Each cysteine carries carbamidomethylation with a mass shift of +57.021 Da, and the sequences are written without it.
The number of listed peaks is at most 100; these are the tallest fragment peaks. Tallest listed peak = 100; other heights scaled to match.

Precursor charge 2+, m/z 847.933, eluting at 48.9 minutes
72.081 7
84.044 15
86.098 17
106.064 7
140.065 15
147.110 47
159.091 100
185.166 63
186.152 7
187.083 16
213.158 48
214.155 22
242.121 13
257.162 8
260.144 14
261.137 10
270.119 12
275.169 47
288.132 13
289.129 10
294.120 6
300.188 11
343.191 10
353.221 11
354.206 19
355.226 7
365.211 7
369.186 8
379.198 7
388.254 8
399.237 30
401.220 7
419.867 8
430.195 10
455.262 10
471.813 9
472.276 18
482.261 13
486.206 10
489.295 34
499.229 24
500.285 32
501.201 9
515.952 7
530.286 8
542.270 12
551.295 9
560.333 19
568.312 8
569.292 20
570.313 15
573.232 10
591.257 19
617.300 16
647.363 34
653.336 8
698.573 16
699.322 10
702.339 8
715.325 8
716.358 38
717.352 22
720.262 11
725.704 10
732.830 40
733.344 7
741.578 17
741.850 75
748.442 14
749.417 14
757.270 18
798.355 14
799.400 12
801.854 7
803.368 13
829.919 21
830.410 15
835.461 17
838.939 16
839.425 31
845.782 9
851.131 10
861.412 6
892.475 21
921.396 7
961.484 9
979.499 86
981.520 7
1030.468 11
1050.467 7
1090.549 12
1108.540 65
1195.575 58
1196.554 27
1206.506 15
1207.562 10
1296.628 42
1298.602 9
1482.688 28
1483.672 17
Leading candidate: VIWTSESGSTSATLQK
Confidence in the match: firm, 99%
PTMs: none; Molecular formula: C73H119N19O27; Bond coverage: 13 of 15; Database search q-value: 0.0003; Protein match: Flagellin (HFX_6257, I3RAX0); Measured neutral mass: 1693.851 Da; Order taken from the database: V1-I2, S9-T10
Annotated peaks:
m/z 72.081: Imm-V
m/z 84.044: Imm-E-H2O
m/z 86.098: Imm-L/I
m/z 147.110: y1+
m/z 159.091: Imm-W
m/z 185.166: a2+
m/z 213.158: b2+
m/z 257.162: y2-H2O+
m/z 275.169: y2+
m/z 288.132: WT internal
m/z 388.254: y3+
m/z 399.237: b3+
m/z 472.276: y4-NH3+
m/z 489.295: y4+
m/z 500.285: b4+
m/z 560.333: y5+
m/z 647.363: y6+
m/z 716.358: b6+
m/z 733.344: y14-NH3++
m/z 741.850: y14++
m/z 835.461: y8+
m/z 838.939: precursor-H2O++
m/z 839.425: precursor-NH3++
m/z 892.475: y9+
m/z 961.484: y10-H2O+
m/z 979.499: y10+
m/z 1030.468: b10-H2O+
m/z 1090.549: y11-H2O+
m/z 1108.540: y11+
m/z 1195.575: y12+
m/z 1296.628: y13+
m/z 1482.688: y14+

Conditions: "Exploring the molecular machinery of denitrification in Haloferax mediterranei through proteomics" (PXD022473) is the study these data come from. Organism(s): Haloferax mediterranei ATCC 33500. The digest was prepared with trypsin. Fragmentation mode: CID.